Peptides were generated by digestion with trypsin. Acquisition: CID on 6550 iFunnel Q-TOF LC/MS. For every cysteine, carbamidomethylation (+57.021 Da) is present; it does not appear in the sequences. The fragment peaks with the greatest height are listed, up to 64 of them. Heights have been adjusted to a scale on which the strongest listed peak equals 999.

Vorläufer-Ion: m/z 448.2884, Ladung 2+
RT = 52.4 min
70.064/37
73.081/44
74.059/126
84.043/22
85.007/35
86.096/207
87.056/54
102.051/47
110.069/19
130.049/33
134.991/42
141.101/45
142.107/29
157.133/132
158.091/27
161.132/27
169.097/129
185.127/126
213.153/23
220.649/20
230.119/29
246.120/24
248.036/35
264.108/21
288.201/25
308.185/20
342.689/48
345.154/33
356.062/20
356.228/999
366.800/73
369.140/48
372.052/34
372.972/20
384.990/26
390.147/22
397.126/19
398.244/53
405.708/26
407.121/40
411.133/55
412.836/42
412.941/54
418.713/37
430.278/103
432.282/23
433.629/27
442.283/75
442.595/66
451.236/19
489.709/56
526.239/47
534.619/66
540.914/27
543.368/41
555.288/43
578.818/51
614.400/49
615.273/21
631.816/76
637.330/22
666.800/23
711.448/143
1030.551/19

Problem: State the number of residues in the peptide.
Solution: 9 residues.

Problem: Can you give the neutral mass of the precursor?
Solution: Neutral mass = 2 × (m/z − 1.00728) = 894.562 Da.

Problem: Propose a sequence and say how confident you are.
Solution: LAPALAALR [98%]

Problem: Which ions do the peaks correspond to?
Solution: 288.201 is y2; 430.278 is y4; 543.368 is y5; 614.400 is y6; 711.448 is y7; 356.228 is y7++; 185.127 is b2; 158.091 is y1-NH3; 157.133 is a2; 141.101 is int. AP-CO; 169.097 is int. AP; 70.064 is immonium P; 86.096 is immonium L/I

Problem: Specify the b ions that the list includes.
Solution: b2.

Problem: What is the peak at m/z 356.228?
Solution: The annotation at m/z 356.228 is y7++, which stands for the last 7 residues (PALAALR), charge 2+.

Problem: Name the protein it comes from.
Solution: BSD domain-containing protein (L484_013005, W9S629, Morus notabilis), residues 208 to 216.

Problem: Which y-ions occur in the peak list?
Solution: y2, y4, y5, y6 and y7.